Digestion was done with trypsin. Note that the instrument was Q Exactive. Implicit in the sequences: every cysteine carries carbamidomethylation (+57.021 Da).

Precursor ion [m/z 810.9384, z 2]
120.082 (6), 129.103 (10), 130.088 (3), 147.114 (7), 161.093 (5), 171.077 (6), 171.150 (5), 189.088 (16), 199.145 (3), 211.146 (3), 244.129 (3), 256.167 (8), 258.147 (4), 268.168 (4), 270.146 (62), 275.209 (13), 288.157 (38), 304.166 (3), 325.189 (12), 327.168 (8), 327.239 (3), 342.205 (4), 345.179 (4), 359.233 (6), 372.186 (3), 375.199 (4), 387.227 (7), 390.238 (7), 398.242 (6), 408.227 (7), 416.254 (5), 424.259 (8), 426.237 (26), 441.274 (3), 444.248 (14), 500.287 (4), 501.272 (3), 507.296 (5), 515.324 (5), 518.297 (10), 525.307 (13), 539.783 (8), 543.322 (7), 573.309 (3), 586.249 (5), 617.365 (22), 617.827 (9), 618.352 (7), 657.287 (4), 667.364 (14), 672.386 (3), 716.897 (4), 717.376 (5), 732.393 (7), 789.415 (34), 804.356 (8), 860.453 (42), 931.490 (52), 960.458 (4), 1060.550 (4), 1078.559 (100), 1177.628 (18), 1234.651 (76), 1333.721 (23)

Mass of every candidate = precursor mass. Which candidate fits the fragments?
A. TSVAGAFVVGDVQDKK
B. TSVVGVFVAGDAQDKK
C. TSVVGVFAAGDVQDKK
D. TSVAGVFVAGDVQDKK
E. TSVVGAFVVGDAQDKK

It's C: TSVVGVFAAGDVQDKK.

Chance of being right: 99%
Explained peaks: 120.08 (immonium F) | 129.10 (y1-H2O) | 130.09 (y1-NH3) | 147.11 (y1) | 161.09 (a2) | 171.08 (b2-H2O) | 171.15 (VV-CO internal) | 189.09 (b2) | 199.15 (VV internal) | 244.13 (DK internal) | 256.17 (VVG internal) | 270.15 (b3-H2O) | 275.21 (y2) | 288.16 (b3) | 304.17 (GVF internal) | 359.23 (a4) | 387.23 (b4) | 390.24 (y3) | 416.25 (a5) | 426.24 (b5-H2O) | 444.25 (b5) | 500.29 (y4-H2O) | 501.27 (y4-NH3) | 515.32 (a6) | 518.30 (y4) | 525.31 (b6-H2O) | 539.78 (y10^2) | 543.32 (b6) | 617.37 (y5) | 617.83 (y12^2) | 667.36 (y13^2) | 716.90 (y14^2) | 732.39 (y6) | 789.42 (y7) | 860.45 (y8) | 931.49 (y9) | 1060.55 (y10-H2O) | 1078.56 (y10) | 1177.63 (y11) | 1234.65 (y12) | 1333.72 (y13)